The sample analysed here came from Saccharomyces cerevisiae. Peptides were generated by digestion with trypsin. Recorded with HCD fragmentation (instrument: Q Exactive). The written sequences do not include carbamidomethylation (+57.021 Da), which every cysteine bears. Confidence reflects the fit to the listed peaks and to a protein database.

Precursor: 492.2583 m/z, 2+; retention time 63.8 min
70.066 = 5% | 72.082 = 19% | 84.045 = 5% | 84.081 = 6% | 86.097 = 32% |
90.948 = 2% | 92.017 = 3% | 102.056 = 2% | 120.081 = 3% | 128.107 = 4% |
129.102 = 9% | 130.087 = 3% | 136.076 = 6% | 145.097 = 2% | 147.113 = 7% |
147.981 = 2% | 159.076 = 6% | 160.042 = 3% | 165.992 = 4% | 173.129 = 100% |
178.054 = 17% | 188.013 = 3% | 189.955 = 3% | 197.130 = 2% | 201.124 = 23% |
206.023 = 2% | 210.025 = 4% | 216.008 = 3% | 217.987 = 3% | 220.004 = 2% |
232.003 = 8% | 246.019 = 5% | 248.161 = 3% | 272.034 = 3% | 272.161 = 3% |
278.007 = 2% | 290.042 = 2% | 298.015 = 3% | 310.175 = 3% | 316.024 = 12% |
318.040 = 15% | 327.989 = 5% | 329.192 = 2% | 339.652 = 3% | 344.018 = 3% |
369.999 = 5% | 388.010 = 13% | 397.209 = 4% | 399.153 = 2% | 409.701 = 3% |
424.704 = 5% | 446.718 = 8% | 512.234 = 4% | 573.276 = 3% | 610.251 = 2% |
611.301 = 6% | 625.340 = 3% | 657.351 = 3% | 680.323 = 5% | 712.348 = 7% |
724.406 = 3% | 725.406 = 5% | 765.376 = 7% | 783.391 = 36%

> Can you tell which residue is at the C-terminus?
Lysine, K.

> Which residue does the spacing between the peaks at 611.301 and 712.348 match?
The residue mass of threonine (T) is 101.048, which matches the gap of 101.047.

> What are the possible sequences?
SIATVDSYK (99%)

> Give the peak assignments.
y(1) at 147.11 | y(2) at 310.18 | y(3) at 397.21 | y(4) at 512.23 | y(5) at 611.30 | y(6) at 712.35 | y(7) at 783.39 | b(2) at 201.12 | b(3) at 272.16 | y(1)-18 at 129.10 | y(1)-17 at 130.09 | y(7)-18 at 765.38 | a(2) at 173.13 | immonium V at 72.08 | immonium K-17 at 84.08 | immonium L/I at 86.10 | immonium Y at 136.08

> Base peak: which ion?
The signal at m/z 173.129 is annotated a(2): the first 2 residues (SI), charge 1+, minus CO.